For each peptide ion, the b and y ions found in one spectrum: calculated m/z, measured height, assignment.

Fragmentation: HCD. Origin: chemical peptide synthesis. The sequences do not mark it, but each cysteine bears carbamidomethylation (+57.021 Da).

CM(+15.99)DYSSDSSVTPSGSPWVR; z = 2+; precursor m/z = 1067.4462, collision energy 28
885.458[100] "y8"
986.505[65] "y9"
557.319[25] "y4"
586.164[18] "b4"
423.100[17] "b3"
1085.574[12] "y10"
1259.638[12] "y12"
1172.606[11] "y11"
1249.435[11] "b11"
875.255[10] "b7"
175.119[10] "y1"
1548.729[10] "y15"
1461.697[10] "y14"
308.073[9] "b2"
1374.665[5] "y13"
673.196[4] "b5"
701.373[4] "y6"
788.405[3] "y7"

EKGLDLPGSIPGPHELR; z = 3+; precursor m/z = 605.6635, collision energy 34
805.432[100] "y7"
403.219[55] "y7²⁺"
708.379[18] "y6"
326.182[12] "y5²⁺"
1159.622[11] "y11"
651.357[10] "y5"
580.315[10] "y11²⁺"
897.468[9] "b9"
288.203[9] "y2"
354.693[8] "y6²⁺"
656.361[7] "b6"
175.119[5] "y1"
417.246[5] "y3"
554.305[5] "y4"
554.306[5] "b11²⁺"
1062.569[4] "y10"
543.277[4] "b5"
277.656[4] "y4²⁺"
810.436[3] "b8"
258.145[3] "b2"
315.166[2] "b3"
918.516[2] "y8"
1005.548[2] "y9"
1010.552[2] "b10"
459.761[2] "y8²⁺"
428.250[2] "b4"
636.857[2] "y12²⁺"
449.237[1] "b9²⁺"
779.423[1] "y15²⁺"
764.394[1] "b15²⁺"
377.211[1] "b7²⁺"
694.370[1] "y13²⁺"

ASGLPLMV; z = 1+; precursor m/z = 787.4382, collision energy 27
459.264[100] "y4"
249.127[20] "y2"
539.319[14] "b6"
670.359[13] "b7"
329.182[8] "b4"
426.235[7] "b5"
216.098[4] "b3"
362.211[2] "y3"
572.348[2] "y5"
629.369[1] "y6"
159.076[1] "b2"

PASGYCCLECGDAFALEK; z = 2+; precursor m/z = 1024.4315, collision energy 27
460.277[100] "y4"
1010.461[93] "y9"
389.239[81] "y3"
276.155[74] "y2"
476.214[70] "b5"
1139.504[68] "y10"
678.382[65] "y6"
147.113[58] "y1"
1412.618[58] "y12"
1038.402[53] "b9"
256.129[53] "b3"
850.430[51] "y8"
1572.649[48] "y13"
909.359[45] "b8"
607.345[45] "y5"
1252.588[41] "y11"
169.097[39] "b2"
940.387[37] "y16²⁺"
636.245[35] "b6"
313.151[32] "b4"
796.275[32] "b7"
1441.518[26] "b13"
1370.481[24] "b12"
1659.624[12] "b15"
793.409[11] "y7"
1588.587[10] "b14"
786.828[9] "y13²⁺"
1879.766[9] "y16"
1735.712[8] "y14"
896.871[7] "y15²⁺"

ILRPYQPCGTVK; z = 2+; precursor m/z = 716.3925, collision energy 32
771.451[100] "b6"
147.113[43] "y1"
661.334[40] "y6"
383.277[38] "b3"
1049.508[36] "y9"
1186.604[32] "b10"
246.181[25] "y2"
1285.672[24] "b11"
386.229[16] "b6²⁺"
1085.556[15] "b9"
1028.535[14] "b8"
404.250[11] "y4"
593.805[9] "b10²⁺"
543.282[8] "b9²⁺"
347.229[8] "y3"
227.175[5] "b2"
434.756[5] "b7²⁺"
514.771[4] "b8²⁺"
868.504[4] "b7"
564.281[4] "y5"
659.850[3] "y11²⁺"
1205.609[3] "y10"
525.258[2] "y9²⁺"

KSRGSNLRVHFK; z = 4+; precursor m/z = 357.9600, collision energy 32
147.113[100] "y1"
434.246[90] "y11³⁺"
294.181[54] "y2"
450.262[31] "b8²⁺"
568.326[23] "b10²⁺"
428.242[20] "b11³⁺"
529.299[16] "y9²⁺"
743.416[15] "b7"
429.257[15] "b4"
530.309[11] "y4"
431.240[8] "y3"
499.796[8] "b9²⁺"
516.289[8] "b5"

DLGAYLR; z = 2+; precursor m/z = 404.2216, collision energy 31
579.325[100] "y5"
175.119[14] "y1"
451.266[11] "y3"
229.118[9] "b2"
522.303[9] "y4"
286.140[5] "b3"
288.203[4] "y2"
692.409[1] "y6"
357.177[1] "b4"

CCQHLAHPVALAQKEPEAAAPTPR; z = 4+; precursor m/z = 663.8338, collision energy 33
909.479[100] "y9"
455.243[56] "y9²⁺"
470.272[51] "y4"
683.383[50] "y7"
612.346[37] "y6"
907.366[35] "b7"
587.766[33] "b10²⁺"
743.856[27] "b13²⁺"
770.307[27] "b6"
679.826[27] "b12²⁺"
541.309[26] "y5"
581.952[24] "b15³⁺"
873.481[23] "y17²⁺"
644.308[22] "b11²⁺"
454.187[20] "b7²⁺"
775.420[20] "y15²⁺"
552.247[18] "b9²⁺"
1038.521[17] "y10"
812.426[16] "y8"
872.424[16] "b15²⁺"
699.270[11] "b5"
321.069[8] "b2"
824.954[8] "y16²⁺"
449.127[7] "b3"
807.903[6] "b14²⁺"
235.640[6] "y4²⁺"
739.902[5] "y14²⁺"
1166.616[5] "y11"
1166.630[5] "y22²⁺"
614.303[5] "b16³⁺"
647.841[5] "y12²⁺"
586.186[4] "b4"
175.119[4] "y1"

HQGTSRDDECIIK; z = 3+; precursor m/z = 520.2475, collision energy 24
711.338[100] "y12²⁺"
647.309[95] "y11²⁺"
650.273[74] "b11²⁺"
593.731[39] "b10²⁺"
706.815[35] "b12²⁺"
147.113[28] "y1"
266.125[23] "b2"
449.194[15] "b8²⁺"
260.197[12] "y2"
513.715[10] "b9²⁺"
662.354[7] "y5"
391.681[5] "b7²⁺"
533.312[3] "y4"
618.798[3] "y10²⁺"
892.408[3] "y7"
1299.538[3] "b11"

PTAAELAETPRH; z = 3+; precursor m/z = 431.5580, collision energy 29
409.231[100] "y3"
639.321[95] "y5"
470.225[84] "b5"
510.278[77] "y4"
710.358[71] "y6"
583.309[50] "b6"
341.182[25] "b4"
199.108[19] "b2"
823.442[18] "y7"
156.077[18] "y1"
255.643[17] "y4²⁺"
270.145[16] "b3"
654.346[15] "b7"
205.119[14] "y3²⁺"
355.683[9] "y6²⁺"
512.265[8] "y9²⁺"
952.485[7] "y8"
412.225[7] "y7²⁺"
1023.522[5] "y9"
783.388[5] "b8"
320.164[5] "y5²⁺"
312.178[5] "y2"
598.307[5] "y11²⁺"
547.783[4] "y10²⁺"
476.746[3] "y8²⁺"
569.299[1] "b11²⁺"